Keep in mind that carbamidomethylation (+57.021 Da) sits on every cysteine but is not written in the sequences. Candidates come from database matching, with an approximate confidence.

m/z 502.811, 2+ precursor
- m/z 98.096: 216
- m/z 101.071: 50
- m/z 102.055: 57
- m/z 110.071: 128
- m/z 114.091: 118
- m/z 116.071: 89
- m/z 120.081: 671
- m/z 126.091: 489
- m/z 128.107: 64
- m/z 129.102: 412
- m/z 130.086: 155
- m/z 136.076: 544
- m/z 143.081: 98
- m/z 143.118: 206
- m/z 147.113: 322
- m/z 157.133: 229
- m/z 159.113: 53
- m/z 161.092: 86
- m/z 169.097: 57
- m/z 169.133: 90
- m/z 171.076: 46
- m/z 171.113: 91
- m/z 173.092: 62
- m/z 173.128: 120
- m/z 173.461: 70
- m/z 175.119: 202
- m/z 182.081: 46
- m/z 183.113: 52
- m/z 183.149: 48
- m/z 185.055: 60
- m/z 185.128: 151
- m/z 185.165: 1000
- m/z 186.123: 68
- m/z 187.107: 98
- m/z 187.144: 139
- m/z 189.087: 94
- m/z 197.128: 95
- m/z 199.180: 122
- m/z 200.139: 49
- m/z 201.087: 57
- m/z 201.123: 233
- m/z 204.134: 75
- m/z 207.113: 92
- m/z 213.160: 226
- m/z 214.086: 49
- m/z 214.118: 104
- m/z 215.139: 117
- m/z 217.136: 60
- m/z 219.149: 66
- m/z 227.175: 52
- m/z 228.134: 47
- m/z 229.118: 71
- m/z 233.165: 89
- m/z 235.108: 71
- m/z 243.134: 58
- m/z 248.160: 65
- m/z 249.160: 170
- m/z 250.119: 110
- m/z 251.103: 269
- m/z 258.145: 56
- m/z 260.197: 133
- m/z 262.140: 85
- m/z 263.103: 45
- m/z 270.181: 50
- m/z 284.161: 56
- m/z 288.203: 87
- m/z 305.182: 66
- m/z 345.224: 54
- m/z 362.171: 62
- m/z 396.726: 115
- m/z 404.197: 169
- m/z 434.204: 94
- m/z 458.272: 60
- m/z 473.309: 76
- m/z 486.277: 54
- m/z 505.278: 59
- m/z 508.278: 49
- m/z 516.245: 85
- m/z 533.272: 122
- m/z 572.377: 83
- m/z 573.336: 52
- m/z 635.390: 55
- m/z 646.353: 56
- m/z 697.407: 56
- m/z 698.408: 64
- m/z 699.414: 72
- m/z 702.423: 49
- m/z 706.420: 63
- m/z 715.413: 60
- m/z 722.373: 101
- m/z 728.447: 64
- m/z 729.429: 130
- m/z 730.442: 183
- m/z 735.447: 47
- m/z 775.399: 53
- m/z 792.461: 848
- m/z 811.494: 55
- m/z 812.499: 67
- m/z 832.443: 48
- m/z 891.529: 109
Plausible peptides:
1. LVGYVNVIK [confident, 99%]
Chemical formula: C48H81N11O12
Calculated mass: 1003.6066 Da
Intensity explained: 33%
Backbone bonds with an ion: 8 of 8
Assigned peaks: 129.102 (y1-H2O), 130.086 (y1-NH3), 136.076 (imm. Y), 147.113 (y1), 185.165 (a2), 213.160 (b2), 260.197 (y2), 270.181 (b3), 434.204 (int(GYVN)), 473.309 (y4), 572.377 (y5), 646.353 (b6), 735.447 (y6), 792.461 (y7), 891.529 (y8)

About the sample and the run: Mouse cecal microbial communities were incubated anaerobically in diluted medium with inulin, either unlabeled or uniformly 13C-labeled, to trace substrate assimilation into proteins by proteomic stable isotope probing. Samples were taken over a 24-hour time course (0–24 h) with biological replicates and analysed by label-free metaproteomics. The proteins had been digested by trypsin. Instrument = Orbitrap Fusion; fragmentation = HCD.